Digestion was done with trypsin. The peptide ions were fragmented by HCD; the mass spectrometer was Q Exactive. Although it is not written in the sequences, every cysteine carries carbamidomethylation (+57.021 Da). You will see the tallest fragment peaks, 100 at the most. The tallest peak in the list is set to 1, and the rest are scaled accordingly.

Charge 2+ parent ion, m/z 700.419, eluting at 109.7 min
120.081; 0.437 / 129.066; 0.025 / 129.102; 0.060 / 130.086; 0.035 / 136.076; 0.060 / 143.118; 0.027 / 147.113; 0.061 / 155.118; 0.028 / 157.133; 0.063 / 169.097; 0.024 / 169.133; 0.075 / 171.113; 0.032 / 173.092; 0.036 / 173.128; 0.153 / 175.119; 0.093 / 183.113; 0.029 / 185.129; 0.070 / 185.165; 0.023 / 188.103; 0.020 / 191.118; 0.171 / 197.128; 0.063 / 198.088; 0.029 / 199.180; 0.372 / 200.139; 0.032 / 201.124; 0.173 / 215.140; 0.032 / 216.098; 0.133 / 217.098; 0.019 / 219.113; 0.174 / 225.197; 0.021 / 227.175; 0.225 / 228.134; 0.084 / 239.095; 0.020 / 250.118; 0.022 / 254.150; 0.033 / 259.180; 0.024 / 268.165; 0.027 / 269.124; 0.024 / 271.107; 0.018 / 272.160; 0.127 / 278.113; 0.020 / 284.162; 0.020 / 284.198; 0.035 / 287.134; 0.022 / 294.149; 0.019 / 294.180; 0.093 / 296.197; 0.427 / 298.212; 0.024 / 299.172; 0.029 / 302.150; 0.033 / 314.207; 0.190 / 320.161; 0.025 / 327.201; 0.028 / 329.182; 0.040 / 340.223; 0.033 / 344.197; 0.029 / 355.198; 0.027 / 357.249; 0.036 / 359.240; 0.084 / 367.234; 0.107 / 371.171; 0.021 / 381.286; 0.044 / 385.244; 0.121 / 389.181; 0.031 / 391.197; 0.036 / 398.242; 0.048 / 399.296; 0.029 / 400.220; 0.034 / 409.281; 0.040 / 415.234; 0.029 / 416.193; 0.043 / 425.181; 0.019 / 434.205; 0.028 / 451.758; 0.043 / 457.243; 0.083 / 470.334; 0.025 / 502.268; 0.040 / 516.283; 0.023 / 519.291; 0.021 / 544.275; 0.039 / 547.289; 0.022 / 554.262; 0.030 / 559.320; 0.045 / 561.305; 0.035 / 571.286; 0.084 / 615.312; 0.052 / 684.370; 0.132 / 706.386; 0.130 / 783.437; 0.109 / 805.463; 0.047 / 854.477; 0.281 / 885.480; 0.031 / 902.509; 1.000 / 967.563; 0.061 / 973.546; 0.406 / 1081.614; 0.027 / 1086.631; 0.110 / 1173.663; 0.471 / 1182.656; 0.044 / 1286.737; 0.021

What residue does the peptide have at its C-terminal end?
That is arginine (R).

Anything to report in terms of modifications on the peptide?
No, there is none to report.

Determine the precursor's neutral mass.
1398.823 Da, which is the difference m/z − 1.00728 multiplied by 2.

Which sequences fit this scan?
ILSIAPVFAEAIR
Estimated probability: 99%
Alternatives: none

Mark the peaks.
120.081 (Imm-F), 157.133 (internal IA-CO), 169.097 (internal AP), 169.133 (internal PV-CO), 173.128 (internal LS-CO), 175.119 (y1), 183.113 (internal LS-H2O), 185.129 (internal IA), 197.128 (internal PV), 199.180 (a2), 201.124 (internal LS), 227.175 (b2), 254.150 (internal SIA-H2O), 268.165 (internal APV), 272.160 (internal SIA), 296.197 (b3-H2O), 314.207 (b3), 344.197 (internal PVF), 359.240 (y3), 385.244 (internal LSIA), 409.281 (b4-H2O), 415.234 (internal APVF), 451.758 (y8²⁺), 544.275 (internal PVFAE), 559.320 (y5), 615.312 (internal PVFAEA), 706.386 (y6), 805.463 (y7), 885.480 (y8-NH3), 902.509 (y8), 973.546 (y9), 1086.631 (y10), 1173.663 (y11), 1286.737 (y12)
Probably co-isolated: FATNIAVLNYFK (2+), giving 147.113 (y1), 219.113 (b2), 294.180 (y2), 320.161 (b3), 434.205 (b4), 457.243 (y3), 547.289 (b5), 571.286 (y4), 684.370 (y5), 783.437 (y6), 854.477 (y7), 967.563 (y8), 1182.656 (y10)